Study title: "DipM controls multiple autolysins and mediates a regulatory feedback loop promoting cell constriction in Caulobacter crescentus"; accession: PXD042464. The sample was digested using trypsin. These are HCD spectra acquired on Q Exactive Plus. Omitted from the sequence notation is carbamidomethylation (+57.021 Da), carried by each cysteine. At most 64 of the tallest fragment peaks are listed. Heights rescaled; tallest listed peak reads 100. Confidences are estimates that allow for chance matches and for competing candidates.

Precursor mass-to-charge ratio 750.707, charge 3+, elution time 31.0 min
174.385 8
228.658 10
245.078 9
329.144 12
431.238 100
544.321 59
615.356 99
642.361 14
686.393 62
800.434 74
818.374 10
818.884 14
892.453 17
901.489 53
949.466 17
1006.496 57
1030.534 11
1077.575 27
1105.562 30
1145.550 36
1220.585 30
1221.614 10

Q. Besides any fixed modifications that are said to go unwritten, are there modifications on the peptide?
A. Nope.

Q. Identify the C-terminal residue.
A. Arginine, R.

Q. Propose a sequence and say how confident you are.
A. ASLRVDSYGGVDETNAAIGQAR (very strong, 99%)

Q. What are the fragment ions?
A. DE internal = 245.078, GGVD internal = 329.144, y4 = 431.238, y5 = 544.321, y6 = 615.356, b6 = 642.361, y7 = 686.393, y8 = 800.434, b16 2+ = 818.374, b8 = 892.453, y9 = 901.489, b9 = 949.466, b10 = 1006.496, y10 = 1030.534, b11 = 1105.562, y11 = 1145.550, b12 = 1220.585

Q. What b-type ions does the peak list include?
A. b6, b8, b9, b10, b11, b12 and b16.

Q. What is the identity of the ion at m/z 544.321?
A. The peak at m/z 544.321 belongs to y5, i.e. the last 5 residues (IGQAR), charge 1+.

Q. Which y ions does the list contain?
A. y4, y5, y6, y7, y8, y9, y10 and y11.

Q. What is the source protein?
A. Corrinoid adenosyltransferase (CCNA_00766, A0A0H3C685), residues 28 to 49.